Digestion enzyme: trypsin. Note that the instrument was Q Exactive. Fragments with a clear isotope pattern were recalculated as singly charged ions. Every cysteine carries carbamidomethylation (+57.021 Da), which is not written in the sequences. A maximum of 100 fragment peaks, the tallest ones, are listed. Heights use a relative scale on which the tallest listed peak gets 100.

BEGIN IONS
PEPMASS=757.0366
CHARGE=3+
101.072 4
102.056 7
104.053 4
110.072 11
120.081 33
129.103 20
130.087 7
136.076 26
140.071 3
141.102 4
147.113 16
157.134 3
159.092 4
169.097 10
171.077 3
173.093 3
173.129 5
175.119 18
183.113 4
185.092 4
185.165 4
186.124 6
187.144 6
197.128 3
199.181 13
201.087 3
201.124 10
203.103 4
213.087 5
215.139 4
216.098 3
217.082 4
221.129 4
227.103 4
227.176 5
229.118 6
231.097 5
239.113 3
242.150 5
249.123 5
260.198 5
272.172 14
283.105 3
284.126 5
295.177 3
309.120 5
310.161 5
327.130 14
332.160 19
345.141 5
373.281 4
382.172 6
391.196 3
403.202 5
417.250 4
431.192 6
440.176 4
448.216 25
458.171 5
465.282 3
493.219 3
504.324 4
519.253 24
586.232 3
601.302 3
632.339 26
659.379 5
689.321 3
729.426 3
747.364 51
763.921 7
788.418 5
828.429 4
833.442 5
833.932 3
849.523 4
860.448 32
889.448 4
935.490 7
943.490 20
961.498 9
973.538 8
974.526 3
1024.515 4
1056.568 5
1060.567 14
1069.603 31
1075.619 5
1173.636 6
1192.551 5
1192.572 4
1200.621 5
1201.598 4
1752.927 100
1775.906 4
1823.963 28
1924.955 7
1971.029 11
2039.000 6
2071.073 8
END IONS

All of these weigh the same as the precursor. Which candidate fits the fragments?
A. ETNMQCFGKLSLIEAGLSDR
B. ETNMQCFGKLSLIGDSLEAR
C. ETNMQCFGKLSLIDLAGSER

ETNMQCFGKLSLIDLAGSER (C). Matching b and y ions: 11 for A, 11 for B and 15 for C.

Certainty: 0.99
Annotation:
* 101.072 = Q immonium
* 102.056 = a(1)
* 104.053 = M immonium
* 120.081 = F immonium
* 175.119 = y(1)
* 203.103 = a(2)
* 213.087 = b(2)-H2O
* 216.098 = y(4)-NH3 2+
* 231.097 = b(2)
* 242.150 = internal-LAG
* 327.130 = b(3)-H2O
* 345.141 = b(3)
* 391.196 = y(3)
* 431.192 = y(4)-NH3
* 448.216 = y(4)
* 458.171 = b(4)-H2O
* 519.253 = y(5)
* 586.232 = b(5)-H2O
* 632.339 = y(6)
* 747.364 = y(7)
* 833.442 = y(15) 2+
* 860.448 = y(8)
* 973.538 = y(9)
* 1060.567 = y(10)
* 1173.636 = y(11)
* 1775.906 = y(16)-H2O
* 1924.955 = y(17)
* 2039.000 = y(18)